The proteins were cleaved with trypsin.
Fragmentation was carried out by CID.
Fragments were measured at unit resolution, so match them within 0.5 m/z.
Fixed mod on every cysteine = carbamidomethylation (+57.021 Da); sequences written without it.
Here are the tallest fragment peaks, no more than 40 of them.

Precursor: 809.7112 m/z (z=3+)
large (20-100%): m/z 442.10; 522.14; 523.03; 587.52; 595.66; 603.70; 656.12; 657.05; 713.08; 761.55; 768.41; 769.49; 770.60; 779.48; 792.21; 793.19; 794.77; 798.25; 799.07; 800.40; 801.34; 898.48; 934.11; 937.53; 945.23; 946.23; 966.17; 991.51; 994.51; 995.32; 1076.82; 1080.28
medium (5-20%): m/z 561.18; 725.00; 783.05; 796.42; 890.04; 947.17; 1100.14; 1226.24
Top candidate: NMGTASGVNVFAQM[Oxidation]IEEADGLEK (confidence 0.35); alternatively NM[Oxidation]GTASGVNVFAQMIEEADGLEK (confidence 0.25)
Measured neutral mass: 2426.112 Da
Annotated peaks under the best match:
mz,ion
561.18,y(5)
761.55,y(7)
798.25,y(14)²⁺
713.08,b(14)²⁺
769.49,b(15)²⁺
898.48,b(17)²⁺
934.11,b(18)²⁺
991.51,b(19)²⁺
1076.82,b(21)²⁺